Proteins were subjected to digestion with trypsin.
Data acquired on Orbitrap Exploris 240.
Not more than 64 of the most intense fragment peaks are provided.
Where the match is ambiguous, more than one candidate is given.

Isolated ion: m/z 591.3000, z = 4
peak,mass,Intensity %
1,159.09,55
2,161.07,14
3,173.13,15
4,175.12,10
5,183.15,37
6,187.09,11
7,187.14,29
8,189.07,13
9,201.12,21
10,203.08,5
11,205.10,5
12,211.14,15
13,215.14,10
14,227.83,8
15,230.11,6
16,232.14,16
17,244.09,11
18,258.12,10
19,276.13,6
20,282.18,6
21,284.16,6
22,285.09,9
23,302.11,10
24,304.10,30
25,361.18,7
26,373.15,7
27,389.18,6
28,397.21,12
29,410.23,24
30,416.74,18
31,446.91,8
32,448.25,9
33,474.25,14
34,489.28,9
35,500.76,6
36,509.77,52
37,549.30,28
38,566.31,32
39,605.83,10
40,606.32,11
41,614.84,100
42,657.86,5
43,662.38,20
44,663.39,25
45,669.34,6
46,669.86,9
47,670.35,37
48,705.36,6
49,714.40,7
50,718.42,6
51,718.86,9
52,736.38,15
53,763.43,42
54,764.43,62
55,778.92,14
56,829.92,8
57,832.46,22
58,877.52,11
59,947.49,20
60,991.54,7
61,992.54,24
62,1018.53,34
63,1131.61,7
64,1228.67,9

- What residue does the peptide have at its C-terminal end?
  The residue is arginine (R).

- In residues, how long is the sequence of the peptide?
  Residues: 21.

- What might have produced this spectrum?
  1. LSTQGFAWDQPIADNKTKEGR (secure)

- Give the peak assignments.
  614.84,y11(2+)
159.09,immonium W
509.77,y9(2+)
183.15,internal-PI-CO
670.35,y12-NH3(2+)
1018.53,y9
566.31,y10(2+)
410.23,y11(3+)
832.46,y7
201.12,b2
947.49,y8
416.74,y7(2+)
232.14,y2
173.13,a2
211.14,internal-PI
736.38,y13(2+)
474.25,y8(2+)
397.21,internal-PIAD
606.32,y11-NH3(2+)
244.09,internal-DQ
302.11,internal-WD
175.12,y1
258.12,internal-AW
605.83,y11-H2O(2+)
669.86,y12-H2O(2+)
1228.67,y11
489.28,y4
1131.61,y10
361.18,y3
373.15,internal-AWD
230.11,internal-TQ
705.36,b7
718.42,y6
500.76,y9-H2O(2+)
276.13,internal-GFA
284.16,b3-H2O
282.18,internal-PIA
205.10,internal-GF
Probable second peptide in the scan: GMDITITTTAR, 2+, precursor 590.31. Ions: b2 189.07, b3 304.10, y4 448.25, y5 549.30, y6 662.38, y7 763.43, y9 991.54